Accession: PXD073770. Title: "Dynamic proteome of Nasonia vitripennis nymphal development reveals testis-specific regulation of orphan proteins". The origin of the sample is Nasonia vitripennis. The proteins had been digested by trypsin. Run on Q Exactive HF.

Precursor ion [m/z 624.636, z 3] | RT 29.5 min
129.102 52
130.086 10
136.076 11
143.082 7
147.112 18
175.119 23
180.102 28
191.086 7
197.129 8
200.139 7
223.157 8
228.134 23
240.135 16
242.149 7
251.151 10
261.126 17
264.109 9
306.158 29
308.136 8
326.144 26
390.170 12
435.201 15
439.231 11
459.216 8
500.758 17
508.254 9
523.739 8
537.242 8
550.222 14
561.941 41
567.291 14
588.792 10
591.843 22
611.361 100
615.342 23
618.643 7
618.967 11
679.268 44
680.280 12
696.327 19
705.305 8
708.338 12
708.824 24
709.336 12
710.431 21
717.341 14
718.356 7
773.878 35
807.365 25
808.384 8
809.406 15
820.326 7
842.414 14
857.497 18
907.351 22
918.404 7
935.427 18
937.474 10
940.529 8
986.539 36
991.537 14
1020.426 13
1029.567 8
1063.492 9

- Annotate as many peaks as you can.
  y1 +R at 175.119, y2 +M at 306.158, y3 +E at 435.201, y4 +D at 550.222, y5 +E at 679.268, y6 +K at 807.365, y7 +Q at 935.427, y8 +Q at 1063.492, y9²⁺ +L at 588.792, y11²⁺ +QE at 717.341, y12²⁺ +L at 773.878, y13²⁺ +H at 842.414, y13³⁺ at 561.941, b3 +STH at 326.144, b4 +L at 439.231, b5 +Q at 567.291, b6 +E at 696.327, b7 +L at 809.406, b8 +Q at 937.474, y7-NH3 at 918.404, y7-H2O²⁺ at 459.216, y8-NH3²⁺ at 523.739, y11-H2O²⁺ at 708.338, y11-NH3²⁺ at 708.824, b3-H2O at 308.136, precursor-H2O³⁺ at 618.643, precursor-NH3³⁺ at 618.967, int(HLQE) at 508.254

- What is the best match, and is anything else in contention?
  STHLQELQQKEDEMR 99%